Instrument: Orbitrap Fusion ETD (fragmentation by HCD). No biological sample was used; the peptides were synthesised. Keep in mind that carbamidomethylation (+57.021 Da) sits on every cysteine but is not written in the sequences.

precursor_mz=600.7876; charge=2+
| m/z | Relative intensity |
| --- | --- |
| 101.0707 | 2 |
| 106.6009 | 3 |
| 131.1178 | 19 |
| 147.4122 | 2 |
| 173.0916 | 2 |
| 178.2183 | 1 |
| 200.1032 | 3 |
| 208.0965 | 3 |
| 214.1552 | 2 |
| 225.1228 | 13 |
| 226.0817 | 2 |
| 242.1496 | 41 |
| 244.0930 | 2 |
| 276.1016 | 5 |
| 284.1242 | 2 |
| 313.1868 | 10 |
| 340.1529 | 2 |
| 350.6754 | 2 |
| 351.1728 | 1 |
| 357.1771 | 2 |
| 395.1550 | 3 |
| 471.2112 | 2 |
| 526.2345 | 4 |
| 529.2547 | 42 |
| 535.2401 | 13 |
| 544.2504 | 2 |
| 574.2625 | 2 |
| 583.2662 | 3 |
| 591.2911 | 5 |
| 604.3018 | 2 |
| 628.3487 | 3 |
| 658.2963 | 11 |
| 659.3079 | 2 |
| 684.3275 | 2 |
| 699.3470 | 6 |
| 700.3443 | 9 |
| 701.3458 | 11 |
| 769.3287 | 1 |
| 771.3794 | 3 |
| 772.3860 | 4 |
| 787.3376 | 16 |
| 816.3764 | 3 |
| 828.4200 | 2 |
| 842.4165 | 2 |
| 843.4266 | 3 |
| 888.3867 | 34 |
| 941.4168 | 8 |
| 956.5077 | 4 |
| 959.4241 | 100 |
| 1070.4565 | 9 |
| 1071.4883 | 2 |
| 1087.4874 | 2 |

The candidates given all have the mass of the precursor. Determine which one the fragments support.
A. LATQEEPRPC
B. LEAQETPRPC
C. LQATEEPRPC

LQATEEPRPC (C).

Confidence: 99%
Matched peaks:
ion	m/z
y2	276.1016
y4	529.2547
y5	658.2963
y6	787.3376
y7	888.3867
y8	959.4241
y9	1087.4874
y9++	544.2504
b2	242.1496
b3	313.1868
y6-H2O	769.3287
y8-H2O	941.4168
y8-H2O++	471.2112
y9-NH3	1070.4565
y9-H2O++	535.2401
b2-NH3	225.1228
a2	214.1552
internal AT	173.0916
internal QA	200.1032
imm Q	101.0707
y5 isotope	659.3079